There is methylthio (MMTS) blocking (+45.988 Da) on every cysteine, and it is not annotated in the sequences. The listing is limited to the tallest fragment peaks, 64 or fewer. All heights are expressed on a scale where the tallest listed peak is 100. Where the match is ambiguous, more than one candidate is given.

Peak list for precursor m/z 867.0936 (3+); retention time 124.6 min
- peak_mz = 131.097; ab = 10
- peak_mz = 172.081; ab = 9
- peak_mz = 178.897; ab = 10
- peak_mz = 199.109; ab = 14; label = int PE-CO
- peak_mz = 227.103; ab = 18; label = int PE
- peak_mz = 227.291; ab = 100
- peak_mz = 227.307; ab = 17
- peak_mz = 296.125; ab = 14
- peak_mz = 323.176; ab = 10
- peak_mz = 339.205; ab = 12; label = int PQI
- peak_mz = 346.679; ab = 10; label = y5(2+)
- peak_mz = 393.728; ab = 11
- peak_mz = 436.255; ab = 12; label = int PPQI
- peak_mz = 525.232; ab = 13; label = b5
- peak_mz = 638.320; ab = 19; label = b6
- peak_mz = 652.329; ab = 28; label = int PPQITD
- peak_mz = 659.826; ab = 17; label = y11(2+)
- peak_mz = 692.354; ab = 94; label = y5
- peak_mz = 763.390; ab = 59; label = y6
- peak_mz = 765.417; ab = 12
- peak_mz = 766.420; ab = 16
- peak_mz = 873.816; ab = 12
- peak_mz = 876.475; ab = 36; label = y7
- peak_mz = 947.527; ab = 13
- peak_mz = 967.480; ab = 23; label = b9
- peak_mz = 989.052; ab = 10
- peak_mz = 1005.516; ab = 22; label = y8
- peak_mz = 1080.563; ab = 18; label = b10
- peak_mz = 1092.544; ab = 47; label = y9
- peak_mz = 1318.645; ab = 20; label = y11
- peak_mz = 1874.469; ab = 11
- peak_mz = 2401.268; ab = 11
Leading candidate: SDPPQITDILSNPESEIAPSWFR - strong
Formula: C116H175N29O39
Calculated monoisotopic mass: 2598.2602 Da
Precursor mass error: -0.5 ppm
Share of listed intensity explained: 63%
Bonds covered: 10 of 22
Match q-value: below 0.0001

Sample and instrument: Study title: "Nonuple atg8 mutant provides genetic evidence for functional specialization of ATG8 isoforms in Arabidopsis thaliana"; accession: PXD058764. Taxonomy: Arabidopsis thaliana. Sample details: strain: Col-0; material: seedlings, 7-day-old; extract: streptavidin pull-down of biotinylated proteins, on-bead trypsin digest. Proteins were cut into peptides with trypsin. The instrument in this experiment was Orbitrap Exploris 480; ions were fragmented by HCD.